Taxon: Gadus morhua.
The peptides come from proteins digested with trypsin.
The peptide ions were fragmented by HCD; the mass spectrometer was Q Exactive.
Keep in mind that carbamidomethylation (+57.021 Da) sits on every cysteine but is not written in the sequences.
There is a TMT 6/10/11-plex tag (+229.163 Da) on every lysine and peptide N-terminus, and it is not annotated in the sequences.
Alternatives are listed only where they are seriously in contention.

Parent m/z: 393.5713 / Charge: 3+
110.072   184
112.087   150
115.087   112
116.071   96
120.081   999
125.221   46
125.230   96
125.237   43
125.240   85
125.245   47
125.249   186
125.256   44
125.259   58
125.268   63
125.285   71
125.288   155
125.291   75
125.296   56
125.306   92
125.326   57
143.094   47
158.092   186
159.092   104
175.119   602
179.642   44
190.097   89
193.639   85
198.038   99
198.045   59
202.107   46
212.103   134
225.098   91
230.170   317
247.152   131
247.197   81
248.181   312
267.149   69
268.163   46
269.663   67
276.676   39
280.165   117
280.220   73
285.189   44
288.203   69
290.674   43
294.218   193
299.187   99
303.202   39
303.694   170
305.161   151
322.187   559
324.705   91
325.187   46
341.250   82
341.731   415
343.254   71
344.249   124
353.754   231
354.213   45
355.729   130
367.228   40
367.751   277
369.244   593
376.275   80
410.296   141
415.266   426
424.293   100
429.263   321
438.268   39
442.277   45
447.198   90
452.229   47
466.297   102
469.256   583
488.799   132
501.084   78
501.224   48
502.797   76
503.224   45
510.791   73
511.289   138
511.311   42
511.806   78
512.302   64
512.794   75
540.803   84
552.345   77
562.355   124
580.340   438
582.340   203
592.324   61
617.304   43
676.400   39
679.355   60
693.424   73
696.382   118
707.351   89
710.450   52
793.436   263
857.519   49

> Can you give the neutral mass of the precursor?
1177.692 Da, i.e. (m/z − 1.00728) × 3.

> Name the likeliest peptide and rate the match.
RPNLFFR (prob. 99%)

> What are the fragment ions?
imm. R-NH3	112.087
imm. F	120.081
y1-NH3	158.092
y1	175.119
b1^2	193.639
whole tag	230.170
b3-NH3^2	290.674
b3^2	299.187
y2-NH3	305.161
y2	322.187
int. PNL	325.187
b4^2	355.729
b5^2	429.263
y3-NH3	452.229
b2-NH3	466.297
y3	469.256
b6^2	502.797
b3-NH3	580.340
y4	582.340
y5-NH3	679.355
b4-NH3	693.424
y5	696.382
b4	710.450
y6	793.436
b5	857.519

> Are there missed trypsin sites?
None.

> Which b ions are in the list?
b1, b3, b4, b5 and b6.

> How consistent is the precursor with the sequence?
The m/z calculates to 393.5714, so the error is -0.2 ppm.

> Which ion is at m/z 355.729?
The identity of the m/z 355.729 peak is b4^2: the first 4 residues (RPNL), charge 2+.